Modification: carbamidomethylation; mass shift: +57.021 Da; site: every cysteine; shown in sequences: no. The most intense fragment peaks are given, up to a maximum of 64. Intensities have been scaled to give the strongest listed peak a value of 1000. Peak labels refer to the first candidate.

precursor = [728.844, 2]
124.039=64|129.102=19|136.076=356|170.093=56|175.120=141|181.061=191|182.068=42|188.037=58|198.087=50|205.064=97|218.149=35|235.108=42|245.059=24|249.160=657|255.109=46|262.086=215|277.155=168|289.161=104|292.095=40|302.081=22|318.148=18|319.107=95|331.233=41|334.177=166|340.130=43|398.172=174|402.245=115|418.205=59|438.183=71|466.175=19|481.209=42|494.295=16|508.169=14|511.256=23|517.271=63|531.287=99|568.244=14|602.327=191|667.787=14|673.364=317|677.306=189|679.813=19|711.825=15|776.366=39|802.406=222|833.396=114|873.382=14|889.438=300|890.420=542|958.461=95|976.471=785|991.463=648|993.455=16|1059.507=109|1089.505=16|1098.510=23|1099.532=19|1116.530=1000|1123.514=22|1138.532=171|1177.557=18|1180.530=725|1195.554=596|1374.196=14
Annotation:
| m/z | ion |
|---|---|
| 175.120 | y1+ +R |
| 289.161 | y3+ +GG |
| 402.245 | y4+ +L |
| 531.287 | y5+ +E |
| 602.327 | y6+ +A |
| 673.364 | y7+ +A |
| 802.406 | y8+ +E |
| 889.438 | y9+ +S |
| 976.471 | y10+ +S |
| 1123.514 | y11+ +M[Oxidation] |
| 1180.530 | y12+ +G |
| 277.155 | b2+ +YI |
| 334.177 | b3+ +G |
| 481.209 | b4+ +M[Oxidation] |
| 568.244 | b5+ +S |
| 958.461 | y10-H2O+ |
| 1059.507 | y11-CH4SO+ |
| 1116.530 | y12-CH4SO+ |
| 249.160 | a2+ |
| 205.064 | int. GM[Oxidation] |
| 292.095 | int. GM[Oxidation]S |
| 318.148 | int. IGM[Oxidation] |
| 136.076 | imm. Y |
Peptide call: YIGM[Oxidation]SSEAAELGGR
Assignment confidence: high
PTMs: oxidation on M4
Elemental formula: C60H97N17O23S
Monoisotopic mass: 1455.6664 Da
Cleavages seen: 11 of 13
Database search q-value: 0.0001
Species: Trichoplusia ni
Precursor neutral mass: 1455.673 Da
Order not shown by the fragments: Y1-I2

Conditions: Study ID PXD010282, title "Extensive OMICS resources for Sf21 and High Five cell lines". The study's record names Spodoptera frugiperda and Trichoplusia ni. The sample was digested using trypsin. Fragment peaks have been charge-reduced to 1+ wherever their charge could be determined.